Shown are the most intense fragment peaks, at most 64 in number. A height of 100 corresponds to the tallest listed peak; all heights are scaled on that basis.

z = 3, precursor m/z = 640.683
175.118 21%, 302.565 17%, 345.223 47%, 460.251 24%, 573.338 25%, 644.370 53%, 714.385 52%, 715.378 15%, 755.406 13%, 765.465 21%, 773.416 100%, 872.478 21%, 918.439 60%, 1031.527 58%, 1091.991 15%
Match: QPGRPAEAAGLVEALDAVR
Est. probability: 90%
Could also be: nothing close
PTMs: none | Chemical formula: C82H138N26O27 | Bonds covered: 7 of 18 | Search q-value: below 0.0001 | Source protein: Phenylalanine--tRNA ligase beta subunit (pheT, A0AAJ5VDG8) | Protein positions: 645-663
Matched peaks: y1 = 175.118; y3 = 345.223; y4 = 460.251; y5 = 573.338; y6 = 644.370; y7-H2O = 755.406; y7 = 773.416; y8 = 872.478; b10-NH3 = 918.439; b11-NH3 = 1031.527

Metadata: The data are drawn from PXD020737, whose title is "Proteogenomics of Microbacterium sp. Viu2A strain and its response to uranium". Species: Microbacterium sp. Proteins were cut into peptides with trypsin. The experiment used Q Exactive HF as its mass spectrometer.